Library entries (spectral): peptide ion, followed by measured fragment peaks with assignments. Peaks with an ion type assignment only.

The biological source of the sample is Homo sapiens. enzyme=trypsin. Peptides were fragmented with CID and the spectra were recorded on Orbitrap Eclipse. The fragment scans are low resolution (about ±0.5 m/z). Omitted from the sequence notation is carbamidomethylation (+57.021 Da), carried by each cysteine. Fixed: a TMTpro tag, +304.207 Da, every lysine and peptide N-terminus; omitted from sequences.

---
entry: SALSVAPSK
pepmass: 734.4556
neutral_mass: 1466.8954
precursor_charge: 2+
peaks:
- mz: 392.28
  intensity: 9
  assignment: "b1"
- mz: 451.34
  intensity: 28
  assignment: "y1"
- mz: 463.30
  intensity: 12
  assignment: "b2"
- mz: 548.42
  intensity: 15
  assignment: "a3"
- mz: 576.40
  intensity: 27
  assignment: "b3"
- mz: 635.39
  intensity: 100
  assignment: "y3"
- mz: 636.47
  intensity: 14
  assignment: "y3 M+1"
- mz: 645.43
  intensity: 8
  assignment: "b4-H2O"
- mz: 663.40
  intensity: 29
  assignment: "b4"
- mz: 706.47
  intensity: 73
  assignment: "y4"
- mz: 707.48
  intensity: 11
  assignment: "y4 M+1"
- mz: 725.61
  intensity: 19
  assignment: "parent-H2O++"
- mz: 744.49
  intensity: 18
  assignment: "b5-H2O"
- mz: 762.50
  intensity: 31
  assignment: "b5"
- mz: 763.46
  intensity: 7
  assignment: "b5 M+1"
- mz: 805.53
  intensity: 15
  assignment: "y5"
- mz: 806.54
  intensity: 7
  assignment: "y5 M+1"
- mz: 833.52
  intensity: 85
  assignment: "b6"
- mz: 834.54
  intensity: 16
  assignment: "b6 M+1"
- mz: 892.54
  intensity: 27
  assignment: "y6"
- mz: 1005.63
  intensity: 10
  assignment: "y7"
- mz: 1017.61
  intensity: 8
  assignment: "b8"
- mz: 1076.66
  intensity: 10
  assignment: "y8"
ID confidence: 0.99

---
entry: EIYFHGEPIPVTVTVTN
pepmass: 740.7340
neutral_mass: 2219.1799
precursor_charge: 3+
peaks:
- mz: 234.07
  intensity: 5
  assignment: "y2"
- mz: 630.24
  intensity: 14
  assignment: "b8-H2O++"
- mz: 634.34
  intensity: 4
  assignment: "y6"
- mz: 696.09
  intensity: 35
  assignment: "b9++"
- mz: 794.10
  intensity: 14
  assignment: "b11++"
- mz: 830.45
  intensity: 9
  assignment: "y8"
- mz: 831.45
  intensity: 4
  assignment: "y8 M+1"
- mz: 894.17
  intensity: 50
  assignment: "y16++ or b13++"
- mz: 944.79
  intensity: 19
  assignment: "b14++"
- mz: 994.27
  intensity: 100
  assignment: "b15++"
ID confidence: 0.99